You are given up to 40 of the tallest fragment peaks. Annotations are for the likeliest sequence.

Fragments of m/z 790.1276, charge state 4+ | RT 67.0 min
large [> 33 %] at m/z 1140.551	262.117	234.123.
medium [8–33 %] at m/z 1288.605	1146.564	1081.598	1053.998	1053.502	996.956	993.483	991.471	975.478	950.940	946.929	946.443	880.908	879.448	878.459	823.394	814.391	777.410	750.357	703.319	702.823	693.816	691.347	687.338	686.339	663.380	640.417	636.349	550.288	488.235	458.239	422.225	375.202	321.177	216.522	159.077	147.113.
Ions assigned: {"147.11": "y1+", "159.08": "int TG", "321.18": "y3+", "422.23": "y4+", "488.24": "y9-H2O++", "550.29": "y5+", "636.35": "b6+", "693.82": "b12-H2O++", "702.82": "b12++", "703.32": "b12++ 13C", "750.36": "b13-H2O++", "777.41": "y7+", "814.39": "b14-H2O++", "823.39": "b14++", "878.46": "y8+", "880.91": "b15++", "946.44": "b25+++", "950.94": "b17-H2O++", "975.48": "y9-H2O+", "991.47": "y26+++", "993.48": "y9+", "1140.55": "y10+"}
Assignment: KGDVVHC(cam)WYTGTLQDGTVFDTNIQTSSK (99%)
Modifications: carbamidomethylation on C7 | Elemental formula: C137H209N37O47S | Calculated monoisotopic mass: 3156.4822 Da | Precursor mass error: -0.3 ppm | Matched intensity: 46% | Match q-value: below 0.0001 | Protein match: Peptidyl-prolyl cis-trans isomerase FKBP3 (FKBP3, P26884) | Residues: 127-154 | Organism: Bos taurus | Order not fixed by the main ion series: K1-G2, D3-H6, C7-T12, L13-Q14, G16-V18, N22-I23

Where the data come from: The specimen is from Bos taurus. Recorded for this sample: material: anterior pituitary; treatment: high plane of nutrition; time: 21 weeks of age. Enzymatic digestion was performed using trypsin. Spectra were acquired by HCD fragmentation; the instrument was Q Exactive HF.